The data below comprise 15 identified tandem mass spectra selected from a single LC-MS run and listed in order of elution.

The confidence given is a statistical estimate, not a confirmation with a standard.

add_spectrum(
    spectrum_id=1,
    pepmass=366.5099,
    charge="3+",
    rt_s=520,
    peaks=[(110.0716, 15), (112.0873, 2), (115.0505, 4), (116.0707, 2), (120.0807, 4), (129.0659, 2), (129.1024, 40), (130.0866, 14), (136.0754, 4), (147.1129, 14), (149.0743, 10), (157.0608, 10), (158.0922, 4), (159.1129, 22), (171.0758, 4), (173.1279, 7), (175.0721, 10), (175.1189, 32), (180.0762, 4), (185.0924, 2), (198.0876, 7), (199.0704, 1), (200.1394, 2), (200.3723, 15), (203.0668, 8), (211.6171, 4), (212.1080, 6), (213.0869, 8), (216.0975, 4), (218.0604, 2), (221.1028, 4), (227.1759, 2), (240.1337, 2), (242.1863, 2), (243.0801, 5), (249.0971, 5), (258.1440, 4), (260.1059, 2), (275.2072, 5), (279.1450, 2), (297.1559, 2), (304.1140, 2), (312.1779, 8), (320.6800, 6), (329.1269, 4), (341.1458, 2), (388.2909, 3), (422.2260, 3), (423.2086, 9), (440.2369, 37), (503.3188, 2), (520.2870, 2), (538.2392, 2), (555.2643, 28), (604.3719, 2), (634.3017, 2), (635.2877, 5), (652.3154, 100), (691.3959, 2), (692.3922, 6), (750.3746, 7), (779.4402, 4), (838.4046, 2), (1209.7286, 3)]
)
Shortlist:
1. MQSVPDQHR (prob. 99%)
Chemical formula: C44H72N16O15S
Monoisotopic mass: 1096.5084 Da
Precursor error: -0.5 ppm
Backbone bonds with an ion: 6 of 8
Protein match: Mitochondrial proton/calcium exchanger protein (551843, A0A7M7TFS3)
Species: Apis mellifera
Precursor neutral mass: 1096.508 Da
Ion assignments:
  175.1189 y1
  312.1779 y2
  440.2369 y3
  555.2643 y4
  652.3154 y5
  260.1059 b2
  158.0922 y1-NH3
  422.2260 y3-H2O
  423.2086 y3-NH3
  212.1080 y3-NH3²⁺
  538.2392 y4-NH3
  634.3017 y5-H2O
  635.2877 y5-NH3
  243.0801 b2-NH3
  329.1269 b3-H2O
  185.0924 int PD-CO
  198.0876 int QS-H2O
  213.0869 int PD
  216.0975 int QS
  341.1458 int PDQ
  110.0716 imm(H)
  112.0873 imm(R-NH3)

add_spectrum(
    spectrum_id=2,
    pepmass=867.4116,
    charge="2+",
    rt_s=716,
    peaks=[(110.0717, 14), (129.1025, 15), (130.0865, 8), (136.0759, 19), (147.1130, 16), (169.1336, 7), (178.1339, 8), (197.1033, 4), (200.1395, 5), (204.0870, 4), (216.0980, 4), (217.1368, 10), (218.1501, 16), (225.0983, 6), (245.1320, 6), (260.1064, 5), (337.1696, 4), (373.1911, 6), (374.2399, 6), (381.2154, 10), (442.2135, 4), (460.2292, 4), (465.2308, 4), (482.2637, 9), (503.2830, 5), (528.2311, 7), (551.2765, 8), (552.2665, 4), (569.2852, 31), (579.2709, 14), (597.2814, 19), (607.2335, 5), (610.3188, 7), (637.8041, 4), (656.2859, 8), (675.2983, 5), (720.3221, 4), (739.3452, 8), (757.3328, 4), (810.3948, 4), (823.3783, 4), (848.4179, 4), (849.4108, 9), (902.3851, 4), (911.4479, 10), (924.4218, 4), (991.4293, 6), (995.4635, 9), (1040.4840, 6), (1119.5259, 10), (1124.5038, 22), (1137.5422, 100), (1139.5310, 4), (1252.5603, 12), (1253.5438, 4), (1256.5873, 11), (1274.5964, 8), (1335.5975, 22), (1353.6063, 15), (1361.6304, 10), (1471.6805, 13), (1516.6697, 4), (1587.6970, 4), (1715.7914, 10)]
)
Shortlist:
1. LMQSHPETAEQTYAK (prob. 99%)
Chemical formula: C74H116N20O26S
Monoisotopic mass: 1732.8090 Da
Precursor error: -0.2 ppm
Backbone bonds with an ion: 13 of 14
Protein match: Spectrin alpha chain isoform X1 (551291, A0A7M7IGA1)
Species: Apis mellifera
Precursor neutral mass: 1732.809 Da
Ion assignments:
  147.1130 y1
  218.1501 y2
  381.2154 y3
  482.2637 y4
  610.3188 y5
  810.3948 y7
  911.4479 y8
  1040.4840 y9
  1137.5422 y10
  1274.5964 y11
  637.8041 y11²⁺
  1361.6304 y12
  245.1320 b2
  373.1911 b3
  460.2292 b4
  597.2814 b5
  823.3783 b7
  924.4218 b8
  995.4635 b9
  1124.5038 b10
  1252.5603 b11
  1353.6063 b12
  1516.6697 b13
  1587.6970 b14
  129.1025 y1-H2O
  130.0865 y1-NH3
  200.1395 y2-H2O
  465.2308 y4-NH3
  1119.5259 y10-H2O
  1256.5873 y11-H2O
  1471.6805 y13-H2O
  442.2135 b4-H2O
  579.2709 b5-H2O
  1335.5975 b12-H2O
  217.1368 a2
  569.2852 a5
  197.1033 int SH-CO
  216.0980 int QS
  225.0983 int SH
  260.1064 int MQ
  528.2311 int PETAE
  656.2859 int PETAEQ
  110.0717 imm(H)
  136.0759 imm(Y)

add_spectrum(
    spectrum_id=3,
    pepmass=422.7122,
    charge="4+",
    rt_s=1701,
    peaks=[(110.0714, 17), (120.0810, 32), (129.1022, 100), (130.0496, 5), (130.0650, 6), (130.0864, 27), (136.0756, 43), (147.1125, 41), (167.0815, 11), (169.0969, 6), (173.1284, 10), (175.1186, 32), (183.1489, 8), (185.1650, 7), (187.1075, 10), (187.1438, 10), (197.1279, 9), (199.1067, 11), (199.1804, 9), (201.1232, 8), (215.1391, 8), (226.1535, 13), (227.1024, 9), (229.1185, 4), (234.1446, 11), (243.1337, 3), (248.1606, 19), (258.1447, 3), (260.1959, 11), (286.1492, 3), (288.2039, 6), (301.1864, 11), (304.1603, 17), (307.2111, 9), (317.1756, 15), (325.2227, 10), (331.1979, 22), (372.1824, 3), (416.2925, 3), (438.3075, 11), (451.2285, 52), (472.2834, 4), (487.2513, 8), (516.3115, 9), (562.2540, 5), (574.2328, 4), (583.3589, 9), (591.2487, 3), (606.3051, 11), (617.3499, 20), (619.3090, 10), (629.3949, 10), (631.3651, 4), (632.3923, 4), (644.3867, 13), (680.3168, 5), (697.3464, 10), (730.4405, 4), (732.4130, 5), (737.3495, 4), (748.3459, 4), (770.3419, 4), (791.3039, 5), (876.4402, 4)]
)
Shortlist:
1. KPEDNLKPEGEFER (prob. 90%)
Chemical formula: C73H114N20O26
Monoisotopic mass: 1686.8213 Da
Precursor error: -1.0 ppm
Backbone bonds with an ion: 5 of 13
Protein match: Titin isoform X1 (LOC408677, A0A7M7GXZ5)
Species: Apis mellifera
Precursor neutral mass: 1686.820 Da
Ion assignments:
  175.1186 y1
  304.1603 y2
  451.2285 y3
  226.1535 b2
  697.3464 b6
  619.3090 b11²⁺
  286.1492 y2-H2O
  562.2540 y4-H2O
  169.0969 b3-H2O²⁺
  227.1024 b4-NH3²⁺
  680.3168 b6-NH3
  748.3459 b13-H2O²⁺
  120.0810 imm(F)

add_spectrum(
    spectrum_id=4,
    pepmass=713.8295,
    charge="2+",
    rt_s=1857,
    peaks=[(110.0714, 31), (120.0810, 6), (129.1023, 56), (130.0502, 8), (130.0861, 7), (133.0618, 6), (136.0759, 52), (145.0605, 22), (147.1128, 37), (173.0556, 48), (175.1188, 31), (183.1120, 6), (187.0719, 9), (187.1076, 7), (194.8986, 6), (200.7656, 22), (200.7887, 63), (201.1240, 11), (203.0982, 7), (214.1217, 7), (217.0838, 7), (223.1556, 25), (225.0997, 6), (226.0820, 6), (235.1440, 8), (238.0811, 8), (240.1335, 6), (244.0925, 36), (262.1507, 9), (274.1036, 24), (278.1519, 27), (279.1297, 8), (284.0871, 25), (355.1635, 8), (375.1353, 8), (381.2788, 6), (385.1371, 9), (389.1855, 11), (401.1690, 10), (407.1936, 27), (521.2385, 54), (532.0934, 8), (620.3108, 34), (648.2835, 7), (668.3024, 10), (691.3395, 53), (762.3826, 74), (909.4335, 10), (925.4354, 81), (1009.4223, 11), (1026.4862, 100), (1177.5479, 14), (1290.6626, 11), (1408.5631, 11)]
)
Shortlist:
1. DGEVTYAAVNEMK (prob. 99%)
Chemical formula: C60H95N15O23S
Monoisotopic mass: 1425.6446 Da
Precursor error: -0.1 ppm
Backbone bonds with an ion: 10 of 12
Protein match: Uncharacterized protein LOC725621 (LOC725621, A0A7M7MTQ2)
Species: Apis mellifera
Precursor neutral mass: 1425.644 Da
Ion assignments:
  147.1128 y1
  278.1519 y2
  407.1936 y3
  521.2385 y4
  620.3108 y5
  691.3395 y6
  762.3826 y7
  925.4354 y8
  1026.4862 y9
  173.0556 b2
  401.1690 b4
  129.1023 y1-H2O
  130.0861 y1-NH3
  389.1855 y3-H2O
  284.0871 b3-H2O
  145.0605 a2
  274.1036 a3
  183.1120 int VT-H2O
  187.0719 int GE
  201.1240 int VT
  226.0820 int NE-H2O
  244.0925 int NE
  375.1353 int NEM
  136.0759 imm(Y)

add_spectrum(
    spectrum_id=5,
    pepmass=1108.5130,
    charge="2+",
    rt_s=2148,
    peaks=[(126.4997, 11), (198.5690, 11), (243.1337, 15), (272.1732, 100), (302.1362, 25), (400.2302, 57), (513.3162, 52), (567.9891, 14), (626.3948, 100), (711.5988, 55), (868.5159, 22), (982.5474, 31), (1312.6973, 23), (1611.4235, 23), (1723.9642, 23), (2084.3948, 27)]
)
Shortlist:
1. LEGNC(cam)SNEDNTNEILLQPR (prob. 90%)
Chemical formula: C89H146N28O36S
Monoisotopic mass: 2215.0175 Da
Precursor error: -2.7 ppm
Backbone bonds with an ion: 7 of 18
Protein match: ATP-binding cassette sub-family G member 1 (414051, A0A7M7LPJ7)
Species: Apis mellifera
Precursor neutral mass: 2215.011 Da
Ion assignments:
  272.1732 y2
  400.2302 y3
  513.3162 y4
  626.3948 y5
  868.5159 y7
  1312.6973 y11
  243.1337 b2

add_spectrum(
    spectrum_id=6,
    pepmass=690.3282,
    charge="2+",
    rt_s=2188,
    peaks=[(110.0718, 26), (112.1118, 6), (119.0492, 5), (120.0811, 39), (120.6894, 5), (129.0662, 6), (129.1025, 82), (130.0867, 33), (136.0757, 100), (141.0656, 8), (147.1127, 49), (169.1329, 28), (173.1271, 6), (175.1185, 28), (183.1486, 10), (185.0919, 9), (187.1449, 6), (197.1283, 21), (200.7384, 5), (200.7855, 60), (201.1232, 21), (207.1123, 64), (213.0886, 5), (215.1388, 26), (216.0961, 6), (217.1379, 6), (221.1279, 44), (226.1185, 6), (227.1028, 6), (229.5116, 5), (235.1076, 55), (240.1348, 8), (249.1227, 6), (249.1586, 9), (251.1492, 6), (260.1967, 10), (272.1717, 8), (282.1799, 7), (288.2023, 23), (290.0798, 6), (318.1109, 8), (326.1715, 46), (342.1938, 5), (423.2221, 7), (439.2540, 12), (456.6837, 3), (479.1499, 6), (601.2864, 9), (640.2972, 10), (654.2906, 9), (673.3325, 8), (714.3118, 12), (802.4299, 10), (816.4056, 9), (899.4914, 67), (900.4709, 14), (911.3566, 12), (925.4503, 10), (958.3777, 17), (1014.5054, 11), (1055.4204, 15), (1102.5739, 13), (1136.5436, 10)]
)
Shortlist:
1. YAMDPIAQDDIK (prob. 99%)
Chemical formula: C60H94N14O21S
Monoisotopic mass: 1378.6439 Da
Precursor error: -1.5 ppm
Backbone bonds with an ion: 5 of 11
Protein match: Nuclear pore complex protein Nup54 isoform X1 (410972, A0A7M7GJW5)
Species: Apis mellifera
Precursor neutral mass: 1378.642 Da
Ion assignments:
  147.1127 y1
  260.1967 y2
  802.4299 y7
  1014.5054 y9
  235.1076 b2
  129.1025 y1-H2O
  130.0867 y1-NH3
  601.2864 y5-NH3
  207.1123 a2
  282.1799 int PIA
  318.1109 int AMD
  326.1715 int DPI
  640.2972 int PIAQDD
  136.0757 imm(Y)

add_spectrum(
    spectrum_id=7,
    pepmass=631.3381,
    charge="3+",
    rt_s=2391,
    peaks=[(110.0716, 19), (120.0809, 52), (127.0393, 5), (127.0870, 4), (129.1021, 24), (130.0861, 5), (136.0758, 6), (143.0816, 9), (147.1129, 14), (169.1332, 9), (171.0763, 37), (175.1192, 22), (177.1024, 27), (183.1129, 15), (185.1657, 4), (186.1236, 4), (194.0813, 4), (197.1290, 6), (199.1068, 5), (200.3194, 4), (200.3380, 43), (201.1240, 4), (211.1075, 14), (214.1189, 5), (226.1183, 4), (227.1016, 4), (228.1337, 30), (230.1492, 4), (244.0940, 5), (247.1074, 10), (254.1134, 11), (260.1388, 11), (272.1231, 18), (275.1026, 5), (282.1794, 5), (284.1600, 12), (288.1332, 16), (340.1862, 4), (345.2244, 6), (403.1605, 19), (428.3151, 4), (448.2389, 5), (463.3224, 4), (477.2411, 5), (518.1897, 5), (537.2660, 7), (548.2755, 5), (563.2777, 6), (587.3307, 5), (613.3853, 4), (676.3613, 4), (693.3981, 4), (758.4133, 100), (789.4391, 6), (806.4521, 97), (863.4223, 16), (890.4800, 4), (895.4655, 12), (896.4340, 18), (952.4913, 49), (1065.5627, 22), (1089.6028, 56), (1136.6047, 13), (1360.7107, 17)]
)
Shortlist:
1. LNVDGGSIALGHPLAASGSR (prob. 90%)
Chemical formula: C80H134N26O27
Monoisotopic mass: 1890.9912 Da
Precursor error: +0.7 ppm
Backbone bonds with an ion: 9 of 19
Protein match: 3-ketoacyl-CoA thiolase, mitochondrial (408291, A0A7M7R2I6)
Species: Apis mellifera
Precursor neutral mass: 1890.992 Da
Ion assignments:
  175.1192 y1
  477.2411 y5
  548.2755 y6
  758.4133 y8
  895.4655 y9
  448.2389 y9²⁺
  952.4913 y10
  1065.5627 y11
  1136.6047 y12
  228.1337 b2
  211.1075 b2-NH3
  272.1231 int VDG
  282.1794 int PLA
  110.0716 imm(H)

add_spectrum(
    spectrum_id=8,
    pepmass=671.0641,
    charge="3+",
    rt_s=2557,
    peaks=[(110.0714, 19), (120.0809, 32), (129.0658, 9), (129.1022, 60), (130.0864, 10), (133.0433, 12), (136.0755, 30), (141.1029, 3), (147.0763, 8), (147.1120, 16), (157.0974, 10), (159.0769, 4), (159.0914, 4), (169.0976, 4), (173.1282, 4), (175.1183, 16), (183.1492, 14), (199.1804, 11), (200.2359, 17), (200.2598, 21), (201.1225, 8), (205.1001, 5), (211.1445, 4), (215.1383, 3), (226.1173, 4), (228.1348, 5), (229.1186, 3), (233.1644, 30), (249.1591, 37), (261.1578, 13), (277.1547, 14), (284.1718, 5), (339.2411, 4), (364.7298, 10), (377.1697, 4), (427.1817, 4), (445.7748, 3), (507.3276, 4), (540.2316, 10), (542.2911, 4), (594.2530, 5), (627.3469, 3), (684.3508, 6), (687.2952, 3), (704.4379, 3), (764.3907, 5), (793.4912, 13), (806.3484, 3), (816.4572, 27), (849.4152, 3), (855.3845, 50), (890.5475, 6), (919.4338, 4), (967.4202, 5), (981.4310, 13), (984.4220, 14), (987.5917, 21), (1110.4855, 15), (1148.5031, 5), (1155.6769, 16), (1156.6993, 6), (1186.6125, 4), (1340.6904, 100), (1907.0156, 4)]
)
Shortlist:
1. FIEQPLKPAPPPIVTVHK (prob. 90%)
Chemical formula: C97H155N23O23
Monoisotopic mass: 2010.1666 Da
Precursor error: +1.9 ppm
Backbone bonds with an ion: 7 of 17
Protein match: non-specific serine/threonine protein kinase (LOC409821, A0A7M7KXL5)
Species: Apis mellifera
Precursor neutral mass: 2010.170 Da
Ion assignments:
  147.1120 y1
  284.1718 y2
  793.4912 y7
  890.5475 y8
  445.7748 y8²⁺
  987.5917 y9
  1155.6769 y11
  261.1578 b2
  129.1022 y1-H2O
  130.0864 y1-NH3
  233.1644 a2
  507.3276 int PLKPA
  110.0714 imm(H)
  120.0809 imm(F)

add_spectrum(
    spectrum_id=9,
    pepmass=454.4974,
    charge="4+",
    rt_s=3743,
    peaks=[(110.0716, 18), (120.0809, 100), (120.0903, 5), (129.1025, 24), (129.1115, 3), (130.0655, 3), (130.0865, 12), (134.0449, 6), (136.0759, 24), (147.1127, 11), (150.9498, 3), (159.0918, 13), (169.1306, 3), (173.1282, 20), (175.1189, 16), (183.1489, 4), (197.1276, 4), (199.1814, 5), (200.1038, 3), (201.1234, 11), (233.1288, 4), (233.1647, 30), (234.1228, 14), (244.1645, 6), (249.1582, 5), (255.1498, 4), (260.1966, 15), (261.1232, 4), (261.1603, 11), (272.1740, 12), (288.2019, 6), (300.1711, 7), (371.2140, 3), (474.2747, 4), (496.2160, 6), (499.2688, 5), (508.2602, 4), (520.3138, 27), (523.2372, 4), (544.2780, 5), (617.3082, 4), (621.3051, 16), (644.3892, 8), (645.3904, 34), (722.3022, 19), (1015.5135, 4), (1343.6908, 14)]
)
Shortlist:
1. FLLSLPEHKDDPYLK (prob. 90%)
Chemical formula: C86H131N19O24
Monoisotopic mass: 1813.9614 Da
Precursor error: -0.5 ppm
Backbone bonds with an ion: 6 of 14
Protein match: 26S proteasome non-ATPase regulatory subunit 6 (552319, A0A7M7GXV2)
Species: Apis mellifera
Precursor neutral mass: 1813.960 Da
Ion assignments:
  147.1127 y1
  260.1966 y2
  520.3138 y4
  1015.5135 y8
  508.2602 y8²⁺
  621.3051 y10²⁺
  261.1603 b2
  129.1025 y1-H2O
  130.0865 y1-NH3
  233.1647 a2
  173.1282 int LS-CO
  201.1234 int LS
  233.1288 int PY-CO
  261.1232 int PY
  496.2160 int HKDD
  110.0716 imm(H)
  120.0809 imm(F)
  136.0759 imm(Y)

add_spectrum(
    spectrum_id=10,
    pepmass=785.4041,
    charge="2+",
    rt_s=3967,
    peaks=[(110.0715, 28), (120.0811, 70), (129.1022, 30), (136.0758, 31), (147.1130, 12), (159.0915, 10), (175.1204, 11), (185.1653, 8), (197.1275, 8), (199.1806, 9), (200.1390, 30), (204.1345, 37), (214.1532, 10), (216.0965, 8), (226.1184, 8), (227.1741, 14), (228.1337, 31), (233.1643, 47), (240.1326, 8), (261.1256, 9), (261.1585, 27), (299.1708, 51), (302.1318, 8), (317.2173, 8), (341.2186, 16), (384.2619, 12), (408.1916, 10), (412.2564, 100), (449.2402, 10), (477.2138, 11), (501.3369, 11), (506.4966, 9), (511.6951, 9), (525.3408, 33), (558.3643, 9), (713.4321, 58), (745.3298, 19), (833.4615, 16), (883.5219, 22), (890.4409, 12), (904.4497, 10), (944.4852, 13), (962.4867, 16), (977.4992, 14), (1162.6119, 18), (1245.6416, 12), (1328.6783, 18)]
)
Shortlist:
1. FIM(ox)SIESNMLAIGK (prob. 99%)
Chemical formula: C69H116N16O21S2
Monoisotopic mass: 1568.7942 Da
Precursor error: -0.4 ppm
Backbone bonds with an ion: 8 of 13
Protein match: Indole-3-acetaldehyde oxidase (LOC724933, A0A7M7IGD2)
Species: Apis mellifera
Precursor neutral mass: 1568.794 Da
Ion assignments:
  147.1130 y1
  204.1345 y2
  317.2173 y3
  501.3369 y5
  833.4615 y8
  962.4867 y9
  1162.6119 y11
  261.1585 b2
  408.1916 b3
  129.1022 y1-H2O
  944.4852 y9-H2O
  1245.6416 y12-CH4SO
  477.2138 b4-H2O
  233.1643 a2
  120.0811 imm(F)

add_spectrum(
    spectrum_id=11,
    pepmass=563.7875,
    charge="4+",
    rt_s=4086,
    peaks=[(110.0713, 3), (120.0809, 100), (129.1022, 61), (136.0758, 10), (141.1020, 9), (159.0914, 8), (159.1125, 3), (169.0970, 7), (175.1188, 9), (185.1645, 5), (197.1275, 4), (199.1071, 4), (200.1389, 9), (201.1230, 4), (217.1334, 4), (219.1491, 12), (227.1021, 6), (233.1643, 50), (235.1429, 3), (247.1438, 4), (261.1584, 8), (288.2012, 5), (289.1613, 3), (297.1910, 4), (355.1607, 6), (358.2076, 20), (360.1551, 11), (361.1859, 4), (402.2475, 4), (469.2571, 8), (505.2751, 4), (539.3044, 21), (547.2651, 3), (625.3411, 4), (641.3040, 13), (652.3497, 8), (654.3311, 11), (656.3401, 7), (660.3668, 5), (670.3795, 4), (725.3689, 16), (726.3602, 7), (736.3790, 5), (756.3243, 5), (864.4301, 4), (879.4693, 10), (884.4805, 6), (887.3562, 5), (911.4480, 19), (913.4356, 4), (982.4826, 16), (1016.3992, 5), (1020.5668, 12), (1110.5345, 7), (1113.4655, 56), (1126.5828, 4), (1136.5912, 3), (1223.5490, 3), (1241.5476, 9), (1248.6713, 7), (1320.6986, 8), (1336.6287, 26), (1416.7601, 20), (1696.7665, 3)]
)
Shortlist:
1. FIPAKPFDPEQAWADHLNR (prob. 99%)
Chemical formula: C105H150N28O28
Monoisotopic mass: 2251.1174 Da
Precursor error: +1.5 ppm
Backbone bonds with an ion: 12 of 18
Protein match: Uncharacterized protein LOC409805 isoform X1 (LOC409805, A0A7M7GQ12)
Species: Apis mellifera
Precursor neutral mass: 2251.121 Da
Ion assignments:
  175.1188 y1
  289.1613 y2
  402.2475 y3
  539.3044 y4
  654.3311 y5
  725.3689 y6
  911.4480 y7
  982.4826 y8
  1110.5345 y9
  1336.6287 y11
  261.1584 b2
  358.2076 b3
  547.2651 y9-NH3²⁺
  233.1643 a2
  141.1020 int PA-CO
  169.0970 int PA
  199.1071 int PE-CO
  200.1389 int AK
  227.1021 int PE
  297.1910 int PAK
  355.1607 int PEQ
  360.1551 int PFD
  656.3401 int PAKPFD
  110.0713 imm(H)
  120.0809 imm(F)
  159.0914 imm(W)

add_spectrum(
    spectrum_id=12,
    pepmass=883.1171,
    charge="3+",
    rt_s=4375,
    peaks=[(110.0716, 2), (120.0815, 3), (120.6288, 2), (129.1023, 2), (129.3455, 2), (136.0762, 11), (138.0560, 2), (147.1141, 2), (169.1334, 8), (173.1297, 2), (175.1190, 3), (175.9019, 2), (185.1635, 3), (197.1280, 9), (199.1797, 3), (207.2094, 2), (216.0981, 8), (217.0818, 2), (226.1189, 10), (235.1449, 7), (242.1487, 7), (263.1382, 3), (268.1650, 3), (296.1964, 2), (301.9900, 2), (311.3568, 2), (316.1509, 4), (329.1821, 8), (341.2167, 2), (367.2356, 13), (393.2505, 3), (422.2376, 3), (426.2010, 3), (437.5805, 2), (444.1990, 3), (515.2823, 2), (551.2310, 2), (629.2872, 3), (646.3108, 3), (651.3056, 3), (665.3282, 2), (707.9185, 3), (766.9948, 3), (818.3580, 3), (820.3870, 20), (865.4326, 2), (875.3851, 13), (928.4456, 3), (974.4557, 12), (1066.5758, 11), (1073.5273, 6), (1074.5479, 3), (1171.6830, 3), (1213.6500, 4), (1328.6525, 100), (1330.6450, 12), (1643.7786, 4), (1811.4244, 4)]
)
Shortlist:
1. VYNSSLIQVTDVPSAVVGHAC(cam)QFR (prob. 90%)
Chemical formula: C116H183N33O36S
Monoisotopic mass: 2646.3224 Da
Precursor error: +2.7 ppm
Backbone bonds with an ion: 8 of 23
Protein match: Filamin-A (LOC410171, A0A7M7IKE1)
Species: Apis mellifera
Precursor neutral mass: 2646.329 Da
Ion assignments:
  175.1190 y1
  818.3580 y6
  875.3851 y7
  974.4557 y8
  1073.5273 y9
  1328.6525 y12
  1643.7786 y15
  263.1382 b2
  646.3108 b6-H2O
  235.1449 a2
  169.1334 int VP-CO
  197.1280 int VP
  217.0818 int TD
  242.1487 int IQ
  316.1509 int VTD
  329.1821 int QVT
  341.2167 int IQV
  110.0716 imm(H)
  120.0815 imm(F)
  136.0762 imm(Y)

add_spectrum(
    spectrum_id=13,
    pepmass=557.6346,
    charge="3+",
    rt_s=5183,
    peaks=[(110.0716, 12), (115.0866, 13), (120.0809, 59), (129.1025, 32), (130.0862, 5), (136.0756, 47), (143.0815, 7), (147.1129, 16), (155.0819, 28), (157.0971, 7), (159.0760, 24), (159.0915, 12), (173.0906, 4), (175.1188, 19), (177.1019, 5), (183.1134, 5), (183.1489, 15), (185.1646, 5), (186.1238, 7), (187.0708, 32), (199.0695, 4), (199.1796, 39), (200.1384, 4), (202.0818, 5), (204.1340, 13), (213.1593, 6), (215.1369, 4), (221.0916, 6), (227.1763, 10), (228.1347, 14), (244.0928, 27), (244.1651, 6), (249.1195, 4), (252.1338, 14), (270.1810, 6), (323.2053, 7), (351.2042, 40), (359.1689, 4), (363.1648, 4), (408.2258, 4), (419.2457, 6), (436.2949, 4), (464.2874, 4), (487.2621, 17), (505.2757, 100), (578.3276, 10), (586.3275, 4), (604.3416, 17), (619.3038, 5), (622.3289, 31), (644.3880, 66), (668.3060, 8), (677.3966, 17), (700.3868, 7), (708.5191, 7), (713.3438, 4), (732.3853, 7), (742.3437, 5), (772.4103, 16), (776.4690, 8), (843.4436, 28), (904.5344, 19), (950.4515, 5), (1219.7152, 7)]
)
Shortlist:
1. DAGFPPGVINVVPGFGK (prob. 99%)
Chemical formula: C79H119N19O21
Monoisotopic mass: 1669.8828 Da
Precursor error: -0.5 ppm
Backbone bonds with an ion: 8 of 16
Protein match: Aldehyde dehydrogenase, mitochondrial (550687, A0A7M7R7A7)
Species: Apis mellifera
Precursor neutral mass: 1669.882 Da
Ion assignments:
  147.1129 y1
  204.1340 y2
  351.2042 y3
  408.2258 y4
  505.2757 y5
  604.3416 y6
  187.0708 b2
  244.0928 b3
  129.1025 y1-H2O
  130.0862 y1-NH3
  186.1238 y2-H2O
  159.0760 a2
  252.1338 int PPG
  270.1810 int GVI
  359.1689 int PGFG
  464.2874 int PPGVI
  578.3276 int PPGVIN
  120.0809 imm(F)

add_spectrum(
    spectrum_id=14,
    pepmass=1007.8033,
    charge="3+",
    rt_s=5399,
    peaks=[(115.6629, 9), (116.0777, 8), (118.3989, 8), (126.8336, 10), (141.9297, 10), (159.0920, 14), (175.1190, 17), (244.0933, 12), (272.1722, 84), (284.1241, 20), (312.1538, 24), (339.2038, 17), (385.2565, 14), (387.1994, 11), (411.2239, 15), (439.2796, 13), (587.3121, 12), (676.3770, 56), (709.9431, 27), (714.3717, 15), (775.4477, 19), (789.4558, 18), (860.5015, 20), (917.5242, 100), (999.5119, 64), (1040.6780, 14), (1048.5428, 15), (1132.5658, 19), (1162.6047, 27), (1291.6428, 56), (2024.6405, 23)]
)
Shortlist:
1. LDTVWVSC(cam)SGENPADVENMGAIQYIPR (prob. 90%)
Chemical formula: C130H201N35O44S2
Monoisotopic mass: 3020.4008 Da
Precursor error: -4.2 ppm
Backbone bonds with an ion: 11 of 26
Protein match: Sodium/potassium-transporting ATPase subunit beta-2 (408722, A0A7M7R6N0)
Species: Apis mellifera
Precursor neutral mass: 3020.388 Da
Ion assignments:
  175.1190 y1
  272.1722 y2
  385.2565 y3
  676.3770 y5
  789.4558 y6
  860.5015 y7
  917.5242 y8
  1048.5428 y9
  1162.6047 y10
  1291.6428 y11
  714.3717 b6
  312.1538 b3-H2O
  411.2239 b4-H2O
  244.0933 int EN
  284.1241 int PAD
  159.0920 imm(W)

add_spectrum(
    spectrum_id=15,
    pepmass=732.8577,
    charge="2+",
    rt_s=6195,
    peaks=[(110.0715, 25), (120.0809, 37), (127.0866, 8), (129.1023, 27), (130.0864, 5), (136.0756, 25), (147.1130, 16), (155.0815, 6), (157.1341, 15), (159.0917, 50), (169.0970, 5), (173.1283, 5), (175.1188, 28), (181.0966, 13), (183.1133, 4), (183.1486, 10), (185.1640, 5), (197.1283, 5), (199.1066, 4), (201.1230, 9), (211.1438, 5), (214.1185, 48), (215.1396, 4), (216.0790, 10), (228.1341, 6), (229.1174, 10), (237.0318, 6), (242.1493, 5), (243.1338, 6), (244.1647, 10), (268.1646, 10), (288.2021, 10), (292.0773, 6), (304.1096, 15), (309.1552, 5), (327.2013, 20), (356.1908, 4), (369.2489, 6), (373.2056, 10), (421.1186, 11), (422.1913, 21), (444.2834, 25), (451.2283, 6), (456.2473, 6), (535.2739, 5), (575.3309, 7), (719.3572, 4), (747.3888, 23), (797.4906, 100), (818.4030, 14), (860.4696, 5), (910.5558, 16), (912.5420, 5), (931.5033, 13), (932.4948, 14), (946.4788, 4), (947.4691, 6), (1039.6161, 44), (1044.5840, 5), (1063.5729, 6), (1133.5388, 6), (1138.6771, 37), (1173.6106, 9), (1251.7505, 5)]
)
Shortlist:
1. C(cam)MELALGDVMGIR (prob. 90%)
Chemical formula: C60H105N17O19S3
Monoisotopic mass: 1463.6935 Da
Precursor error: +5.0 ppm
Backbone bonds with an ion: 8 of 12
Precursor neutral mass: 1463.701 Da
Ion assignments:
  175.1188 y1
  288.2021 y2
  575.3309 y5
  747.3888 y7
  860.4696 y8
  931.5033 y9
  1044.5840 y10
  1173.6106 y11
  292.0773 b2
  421.1186 b3
Likely interfering peptide: VNIVEIPGILEIR, 2+, precursor 732.94. Ions: b2 214.1185, b3 327.2013, y7 797.4906, y9 1039.6161, y10 1138.6771

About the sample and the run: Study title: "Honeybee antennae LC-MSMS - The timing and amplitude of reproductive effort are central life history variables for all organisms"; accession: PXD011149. The sample under study is from Apis mellifera. Cleavage enzyme: trypsin. Run on Q Exactive.